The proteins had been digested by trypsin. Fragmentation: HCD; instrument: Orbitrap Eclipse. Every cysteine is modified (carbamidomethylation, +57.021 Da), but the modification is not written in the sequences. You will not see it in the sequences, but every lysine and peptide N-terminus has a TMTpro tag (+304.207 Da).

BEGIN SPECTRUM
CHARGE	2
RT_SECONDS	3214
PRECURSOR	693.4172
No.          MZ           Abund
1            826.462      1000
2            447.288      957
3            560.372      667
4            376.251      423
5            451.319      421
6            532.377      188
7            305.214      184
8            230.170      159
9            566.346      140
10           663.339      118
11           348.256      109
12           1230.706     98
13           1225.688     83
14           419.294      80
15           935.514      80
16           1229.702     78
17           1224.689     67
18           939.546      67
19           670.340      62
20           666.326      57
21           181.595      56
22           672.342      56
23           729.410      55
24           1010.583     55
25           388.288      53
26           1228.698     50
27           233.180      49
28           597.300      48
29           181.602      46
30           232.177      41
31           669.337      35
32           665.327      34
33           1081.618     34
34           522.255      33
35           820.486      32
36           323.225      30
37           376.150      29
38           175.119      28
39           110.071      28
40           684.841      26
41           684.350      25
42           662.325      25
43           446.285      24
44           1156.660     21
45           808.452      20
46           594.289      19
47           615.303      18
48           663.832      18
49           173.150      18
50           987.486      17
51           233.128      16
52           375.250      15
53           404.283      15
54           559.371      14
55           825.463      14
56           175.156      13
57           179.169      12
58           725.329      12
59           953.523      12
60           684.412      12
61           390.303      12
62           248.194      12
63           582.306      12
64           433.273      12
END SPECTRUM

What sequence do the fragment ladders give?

With a charge of 2+, the precursor at m/z 693.4172 amounts to 1384.820 Da as a neutral molecule.

Reading the y ions from the C-terminus, with water plus a proton (19.018) as the start:
y1 451.319: +432.301 = K(+304.21)
y2 566.346: +115.027 = D
y3 729.410: +163.064 = Y
y4 826.462: +97.052 = P
y5 939.546: +113.084 = L/I
y6 1010.583: +71.037 = A
From the last y ion to the intact peptide (MH+): 375.24 = A with the terminal +304.21

b series, reading in from the N-terminus, initial value a proton (1.007):
b1 376.251: +375.244 = A with the terminal +304.21
b2 447.288: +71.037 = A
b3 560.372: +113.084 = L/I
b5 820.486: +260.114 = a gap, perhaps L/I + M(+15.99), or P + Y
b6 935.514: +115.028 = D
Remaining mass between the last b ion and MH+ - H2O: 432.30 = K(+304.21)

Match: AAIPYDK, calculated mass 1384.821 Da. The mass differences alone cannot distinguish L from I.

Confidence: 99%
Fragment matches:
305.214	intact tag
348.256	a1
376.150	internal PYD
376.251	b1
419.294	a2
447.288	b2
451.319	y1
532.377	a3
560.372	b3
566.346	y2
684.412	prec-H2O^2
729.410	y3
808.452	y4-H2O
820.486	b5
826.462	y4
935.514	b6
939.546	y5
1010.583	y6